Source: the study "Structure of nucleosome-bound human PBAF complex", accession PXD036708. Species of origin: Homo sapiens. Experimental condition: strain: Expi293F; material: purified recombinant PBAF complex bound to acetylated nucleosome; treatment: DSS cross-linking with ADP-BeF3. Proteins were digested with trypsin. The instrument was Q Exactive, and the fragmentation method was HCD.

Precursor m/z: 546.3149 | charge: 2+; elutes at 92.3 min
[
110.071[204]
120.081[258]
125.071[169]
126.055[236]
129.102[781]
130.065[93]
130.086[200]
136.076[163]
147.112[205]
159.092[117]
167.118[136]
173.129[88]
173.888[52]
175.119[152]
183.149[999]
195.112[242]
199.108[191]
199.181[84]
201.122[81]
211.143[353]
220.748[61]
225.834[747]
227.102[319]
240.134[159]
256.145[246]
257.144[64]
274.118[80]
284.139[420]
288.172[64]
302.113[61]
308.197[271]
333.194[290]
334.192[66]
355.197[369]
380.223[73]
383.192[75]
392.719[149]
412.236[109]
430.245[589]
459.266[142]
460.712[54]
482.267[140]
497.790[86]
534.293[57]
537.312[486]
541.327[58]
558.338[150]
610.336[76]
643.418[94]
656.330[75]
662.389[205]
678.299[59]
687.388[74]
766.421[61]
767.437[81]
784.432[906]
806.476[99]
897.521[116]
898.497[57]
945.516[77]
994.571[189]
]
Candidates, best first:
- PPIPEKPWK, probability 99%
Mods: none
Formula: C54H82N12O12
Matched intensity: 48%
Bond coverage: 8 of 8
Organism: Homo sapiens
Residues whose order the peaks leave open: none
Matched peaks: 784.432 y6, 129.102 y1-H2O, 430.245 y3, 537.312 precursor-H2O(2+), 355.197 int PEK, 333.194 y2, 308.197 b3, 195.112 b2, 662.389 b6, 147.112 y1, 130.086 y1-NH3, 994.571 y8, 558.338 y4, 392.719 y6(2+), 167.118 a2, 159.092 Imm-W, 897.521 y7, 412.236 y3-H2O, 497.790 y8(2+), 945.516 b8, 687.388 y5, 380.223 b7(2+), 766.421 y6-H2O, 534.293 b5